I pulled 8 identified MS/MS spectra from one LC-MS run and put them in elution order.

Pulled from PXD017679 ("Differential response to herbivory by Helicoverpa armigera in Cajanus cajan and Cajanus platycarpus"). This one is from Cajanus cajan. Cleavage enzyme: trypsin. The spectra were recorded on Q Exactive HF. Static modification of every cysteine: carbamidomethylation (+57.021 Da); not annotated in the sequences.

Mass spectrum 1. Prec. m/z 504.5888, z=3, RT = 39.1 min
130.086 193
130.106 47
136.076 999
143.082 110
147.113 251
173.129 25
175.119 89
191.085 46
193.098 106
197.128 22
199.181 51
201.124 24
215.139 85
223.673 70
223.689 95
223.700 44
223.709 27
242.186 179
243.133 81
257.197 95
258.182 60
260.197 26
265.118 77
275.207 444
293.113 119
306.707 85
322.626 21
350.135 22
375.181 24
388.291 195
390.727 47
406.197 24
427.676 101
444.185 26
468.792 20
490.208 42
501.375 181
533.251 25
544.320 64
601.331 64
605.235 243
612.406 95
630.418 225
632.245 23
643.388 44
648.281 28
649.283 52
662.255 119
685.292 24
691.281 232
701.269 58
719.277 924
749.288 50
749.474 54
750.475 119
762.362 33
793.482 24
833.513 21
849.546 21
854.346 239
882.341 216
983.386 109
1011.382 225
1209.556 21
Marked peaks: 147.113 y1, 275.207 y2, 388.291 y3, 501.375 y4, 630.418 y5, 793.482 y6, 375.181 b3, 490.208 b4, 605.235 b5, 662.255 b6, 719.277 b7, 882.341 b8, 1011.382 b9, 130.086 y1-NH3, 257.197 y2-H2O, 258.182 y2-NH3, 612.406 y5-H2O, 306.707 y5-H2O++, 322.626 b6-H2O++, 701.269 b7-H2O, 191.085 a2, 691.281 a7, 854.346 a8, 983.386 a9, 215.139 int(EI-CO), 242.186 int(IK), 243.133 int(EI), 265.118 int(YE-CO), 293.113 int(YE), 350.135 int(GYE), 406.197 int(YEI), 444.185 int(RDDG), 136.076 imm(Y)
Putative IDs:
#1 SMRDDGGYEIIKK, firm, 99%
Modified residues: none

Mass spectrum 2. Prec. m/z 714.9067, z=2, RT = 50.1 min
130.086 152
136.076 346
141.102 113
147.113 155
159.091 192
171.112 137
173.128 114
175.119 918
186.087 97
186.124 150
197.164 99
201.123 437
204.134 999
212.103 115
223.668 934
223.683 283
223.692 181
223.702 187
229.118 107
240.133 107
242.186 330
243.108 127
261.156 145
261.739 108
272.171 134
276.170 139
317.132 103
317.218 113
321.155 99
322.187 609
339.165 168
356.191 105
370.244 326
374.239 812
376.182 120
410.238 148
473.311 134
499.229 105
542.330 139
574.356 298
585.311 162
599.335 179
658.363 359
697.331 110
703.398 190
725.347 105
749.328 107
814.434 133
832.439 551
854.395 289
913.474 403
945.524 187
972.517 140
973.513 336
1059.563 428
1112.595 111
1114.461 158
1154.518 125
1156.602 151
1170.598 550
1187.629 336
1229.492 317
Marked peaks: 147.113 y1, 204.134 y2, 317.218 y3, 374.239 y4, 473.311 y5, 574.356 y6, 703.398 y7, 832.439 y8, 945.524 y9, 1059.563 y10, 1187.629 y11, 658.363 y12++, 242.186 b2, 370.244 b3, 1112.595 b10, 130.086 y1-NH3, 186.124 y2-H2O, 814.434 y8-H2O, 1170.598 y11-NH3, 585.311 y11-H2O++, 171.112 int(GI), 173.128 int(TV-CO), 201.123 int(TV), 243.108 int(QN), 356.191 int(QNL)
Putative IDs:
#1 LKQNLEETVGIGK, firm, 99%
Modified residues: none

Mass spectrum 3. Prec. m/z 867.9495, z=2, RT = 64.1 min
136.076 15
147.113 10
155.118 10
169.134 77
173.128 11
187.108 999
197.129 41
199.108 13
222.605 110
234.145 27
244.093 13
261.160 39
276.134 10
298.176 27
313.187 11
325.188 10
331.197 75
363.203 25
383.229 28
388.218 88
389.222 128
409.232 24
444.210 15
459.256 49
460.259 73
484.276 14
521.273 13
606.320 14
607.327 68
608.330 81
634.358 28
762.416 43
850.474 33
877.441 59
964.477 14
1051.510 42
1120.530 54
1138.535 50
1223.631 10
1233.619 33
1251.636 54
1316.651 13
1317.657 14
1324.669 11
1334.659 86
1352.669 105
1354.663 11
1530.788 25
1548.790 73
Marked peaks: 187.108 y2, 383.229 y4, 484.276 y5, 363.203 b3, 521.273 b5, 634.358 b6, 762.416 b7, 877.441 b8, 964.477 b9, 1051.510 b10, 1138.535 b11, 1352.669 b13, 1548.790 b15, 1120.530 b11-H2O, 1233.619 b12-H2O, 1334.659 b13-H2O, 1530.788 b15-H2O, 1324.669 a13, 169.134 int(PV-CO), 197.129 int(PV), 199.108 int(TP), 244.093 int(QD), 298.176 int(TPV), 444.210 int(SLQD), 136.076 imm(Y)
Putative IDs:
#1 KYAASLQDSSSLTPVPA, firm, 99%
Modified residues: none

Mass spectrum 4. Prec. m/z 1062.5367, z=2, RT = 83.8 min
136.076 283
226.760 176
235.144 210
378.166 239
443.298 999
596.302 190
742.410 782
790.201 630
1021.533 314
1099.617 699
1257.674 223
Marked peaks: 443.298 y4, 742.410 y7, 1099.617 y10, 1257.674 y12, 378.166 b3, 235.144 a2, 596.302 int(PSDPAK), 136.076 imm(Y)
Putative IDs:
#1 YVDVNFEGTPLFPSDPAKK, good, 90%
Modified residues: none

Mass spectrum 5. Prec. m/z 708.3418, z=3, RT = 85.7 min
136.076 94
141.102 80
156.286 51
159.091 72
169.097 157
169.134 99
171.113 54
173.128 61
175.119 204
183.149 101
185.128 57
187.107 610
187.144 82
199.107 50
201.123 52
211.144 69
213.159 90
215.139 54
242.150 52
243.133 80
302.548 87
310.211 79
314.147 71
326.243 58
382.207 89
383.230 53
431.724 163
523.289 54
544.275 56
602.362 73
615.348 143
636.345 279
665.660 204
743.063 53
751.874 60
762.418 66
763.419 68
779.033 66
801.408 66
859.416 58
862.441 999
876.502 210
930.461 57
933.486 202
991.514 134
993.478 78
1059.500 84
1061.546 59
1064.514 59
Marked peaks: 175.119 y1, 636.345 y5, 862.441 y7, 431.724 y7++, 993.478 y8, 1064.514 y9, 169.097 b2, 801.408 b8, 930.461 b9, 1059.500 b10, 141.102 a2, 544.275 int(PIGFE)
Putative IDs:
#1 APIGFESVEEAMPEGFKER, good, 90%
Modified residues: none

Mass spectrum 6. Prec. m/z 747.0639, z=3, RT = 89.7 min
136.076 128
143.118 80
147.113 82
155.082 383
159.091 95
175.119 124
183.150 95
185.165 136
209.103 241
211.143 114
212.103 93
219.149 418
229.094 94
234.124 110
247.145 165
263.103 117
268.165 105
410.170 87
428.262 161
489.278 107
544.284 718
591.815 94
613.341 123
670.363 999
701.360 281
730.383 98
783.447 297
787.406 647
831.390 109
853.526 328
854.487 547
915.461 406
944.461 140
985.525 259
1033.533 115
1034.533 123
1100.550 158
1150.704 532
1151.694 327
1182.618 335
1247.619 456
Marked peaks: 175.119 y1, 544.284 y5, 730.383 y7, 787.406 y8, 915.461 y9, 1182.618 y12, 591.815 y12++, 831.390 b7, 944.461 b8, 185.165 a2, 268.165 int(IPG)
Putative IDs:
#1 IVQEMTEIIPGLQGSVPANSR, good, 90%
Modified residues: none

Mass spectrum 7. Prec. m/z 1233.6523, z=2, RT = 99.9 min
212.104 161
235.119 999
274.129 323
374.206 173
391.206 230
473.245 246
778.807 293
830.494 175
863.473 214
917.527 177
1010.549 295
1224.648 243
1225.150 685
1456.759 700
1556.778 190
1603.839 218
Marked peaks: 830.494 y8, 917.527 y9, 1456.759 y15, 1603.839 y16, 235.119 b2, 391.206 b4, 863.473 b8, 1010.549 b9, 274.129 b3-H2O, 1224.648 parent-H2O++, 1225.150 parent-NH3++, 374.206 int(PYI)
Putative IDs:
#1 HPGVPYIVFPGNVGDSTALAEVVK, good, 90%
Modified residues: none

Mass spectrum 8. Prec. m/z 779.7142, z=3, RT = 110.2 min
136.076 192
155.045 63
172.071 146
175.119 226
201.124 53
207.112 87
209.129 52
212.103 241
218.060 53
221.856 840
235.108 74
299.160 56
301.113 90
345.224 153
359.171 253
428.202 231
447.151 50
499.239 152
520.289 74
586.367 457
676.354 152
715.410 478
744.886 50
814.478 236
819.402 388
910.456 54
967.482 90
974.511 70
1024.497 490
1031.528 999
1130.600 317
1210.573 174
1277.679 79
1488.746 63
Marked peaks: 175.119 y1, 345.224 y3, 586.367 y6, 715.410 y7, 814.478 y8, 974.511 y9, 1031.528 y10, 1130.600 y11, 744.886 y14++, 172.071 b2, 301.113 b3, 155.045 b2-NH3, 447.151 b4-NH3, 201.124 int(SL), 207.112 int(YA-CO), 212.103 int(NP), 218.060 int(GC), 235.108 int(YA), 359.171 int(PNF), 136.076 imm(Y)
Putative IDs:
#1 GNEYASLNPNFVGCVEGALGIR, firm, 99%
Modified residues: only the fixed ones